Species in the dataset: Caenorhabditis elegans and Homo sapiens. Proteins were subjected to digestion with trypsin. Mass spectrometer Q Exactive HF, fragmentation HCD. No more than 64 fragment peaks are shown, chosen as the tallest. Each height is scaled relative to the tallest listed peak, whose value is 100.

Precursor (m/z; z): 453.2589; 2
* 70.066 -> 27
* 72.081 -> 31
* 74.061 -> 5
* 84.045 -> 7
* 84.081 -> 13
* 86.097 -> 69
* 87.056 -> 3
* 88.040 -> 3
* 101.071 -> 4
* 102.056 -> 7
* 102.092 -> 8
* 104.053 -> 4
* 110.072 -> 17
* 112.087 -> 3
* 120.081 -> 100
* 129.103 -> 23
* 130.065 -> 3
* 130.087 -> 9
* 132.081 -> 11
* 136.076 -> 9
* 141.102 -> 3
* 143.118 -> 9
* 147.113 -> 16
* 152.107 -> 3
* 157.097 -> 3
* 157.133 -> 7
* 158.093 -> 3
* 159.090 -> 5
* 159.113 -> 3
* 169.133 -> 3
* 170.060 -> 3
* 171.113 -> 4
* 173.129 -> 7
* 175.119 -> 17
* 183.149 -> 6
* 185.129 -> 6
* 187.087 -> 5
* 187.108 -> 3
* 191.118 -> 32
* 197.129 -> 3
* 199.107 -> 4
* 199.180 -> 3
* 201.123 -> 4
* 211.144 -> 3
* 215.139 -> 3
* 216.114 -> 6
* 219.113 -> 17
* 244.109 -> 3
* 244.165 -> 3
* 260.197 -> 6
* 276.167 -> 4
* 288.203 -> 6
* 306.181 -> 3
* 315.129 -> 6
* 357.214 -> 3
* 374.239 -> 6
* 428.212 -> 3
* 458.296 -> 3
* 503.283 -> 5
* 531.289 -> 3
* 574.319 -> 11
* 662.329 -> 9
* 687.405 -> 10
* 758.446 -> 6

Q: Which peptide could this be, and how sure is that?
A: FALAENLK
Reliability: near certain

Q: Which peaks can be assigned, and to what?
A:
y1 +K 147.113
y2 +L 260.197
y3 +N 374.239
y4 +E 503.283
y5 +A 574.319
y6 +L 687.405
y7 +A 758.446
b2 +FA 219.113
y1-18 129.103
y1-17 130.087
y3-17 357.214
a2 191.118
int(AL-28) 157.133
int(AL) 185.129
int(AEN) 315.129
int(LAEN) 428.212
immonium E-18 84.045
immonium K-17 84.081
immonium L/I 86.097
immonium N 87.056
immonium E 102.056
immonium F 120.081

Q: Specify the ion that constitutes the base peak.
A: The peak at m/z 120.081 is the ion immonium F, which here means the immonium ion of phenylalanine.

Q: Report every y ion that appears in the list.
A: y1, y2, y3, y4, y5, y6 and y7.